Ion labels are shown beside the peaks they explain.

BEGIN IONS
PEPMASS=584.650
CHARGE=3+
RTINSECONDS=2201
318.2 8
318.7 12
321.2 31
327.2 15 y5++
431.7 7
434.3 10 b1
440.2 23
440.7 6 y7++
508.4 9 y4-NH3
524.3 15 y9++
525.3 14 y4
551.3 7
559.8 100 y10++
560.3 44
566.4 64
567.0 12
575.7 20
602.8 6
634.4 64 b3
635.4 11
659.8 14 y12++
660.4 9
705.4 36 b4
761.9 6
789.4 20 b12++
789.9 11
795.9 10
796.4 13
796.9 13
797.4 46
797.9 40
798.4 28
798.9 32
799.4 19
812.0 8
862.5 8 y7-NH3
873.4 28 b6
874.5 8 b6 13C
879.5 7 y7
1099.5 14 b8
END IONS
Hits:
  (+304.21)-EAEAPAPEQPPRR | very high, 99%
Mods: a TMTpro tag on the N-terminus
Chemical formula: C69[13C]7H123N21[15N]2O24
Monoisotopic mass: 1750.9287 Da
Explained intensity: 43%
Cleavages seen: 7 of 12
Protein: Inosine-5'-monophosphate dehydrogenase (KY5_7218, A0A291QL50)
Order not fixed by the main ion series: A2-E3, P5-A6, P7-E8, P10-R12

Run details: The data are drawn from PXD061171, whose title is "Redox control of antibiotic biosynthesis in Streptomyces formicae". The biological source of the sample is Streptomyces formicae. Experimental condition: material: whole-cell biomass; medium: SFM agar; time: 5 days growth. The proteins had been digested by trypsin. The spectra come from Orbitrap Eclipse, and fragmentation was by CID. Fragment m/z values are accurate only to about 0.5.